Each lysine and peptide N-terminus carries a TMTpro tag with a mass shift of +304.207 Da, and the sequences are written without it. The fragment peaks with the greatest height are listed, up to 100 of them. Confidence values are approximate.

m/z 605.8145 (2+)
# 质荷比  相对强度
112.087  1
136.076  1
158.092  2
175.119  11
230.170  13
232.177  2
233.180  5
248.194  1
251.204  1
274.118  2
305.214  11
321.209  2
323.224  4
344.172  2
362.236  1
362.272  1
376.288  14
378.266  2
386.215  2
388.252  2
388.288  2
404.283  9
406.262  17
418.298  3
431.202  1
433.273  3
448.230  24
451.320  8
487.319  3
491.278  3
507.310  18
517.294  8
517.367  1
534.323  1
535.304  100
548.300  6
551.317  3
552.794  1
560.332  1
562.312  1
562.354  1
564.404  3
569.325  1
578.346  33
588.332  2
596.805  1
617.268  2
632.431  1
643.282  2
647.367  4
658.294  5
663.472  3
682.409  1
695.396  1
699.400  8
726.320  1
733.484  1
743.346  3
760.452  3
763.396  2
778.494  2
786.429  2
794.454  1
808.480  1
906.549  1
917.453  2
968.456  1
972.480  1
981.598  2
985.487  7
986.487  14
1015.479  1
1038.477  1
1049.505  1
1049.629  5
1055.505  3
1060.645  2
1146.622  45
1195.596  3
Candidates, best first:
  VM(+15.99)PDSWR | 0.90
Modifications: oxidation on M2; Elemental formula: C47[13C]7H84N12[15N]2O15S; Monoisotopic mass: 1209.6137 Da; Explained intensity: 21%; Cleavages seen: 4 of 6; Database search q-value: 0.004; Source protein: Phosphatidylserine lipase ABHD16A (Abhd16a, Q9Z1Q2); Observed mass: 1209.614 Da
Peak identities: 175.12: y1 +R, 448.23: y3 +SW, 404.28: b1 +V, 551.32: b2 +M(+15.99), 763.40: b4 +PD, 158.09: y1-NH3, 344.17: y2-NH3, 431.20: y3-NH3, 643.28: y5-NH3, 743.35: y6-CH4SO, 487.32: b2-CH4SO, 699.40: b4-CH4SO, 786.43: b5-CH4SO, 376.29: a1, 596.81: precursor-H2O^2+, 112.09: immonium R-NH3, 305.21: tag ion

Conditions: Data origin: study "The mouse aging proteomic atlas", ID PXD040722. The analysed material came from Mus musculus. Sample details: strain: C57BL/6J; genotype: wild type; mixed in run: ages 6, 15, 24 and 30 months. The peptides come from proteins digested with trypsin. For these measurements the instrument was Orbitrap Fusion Lumos.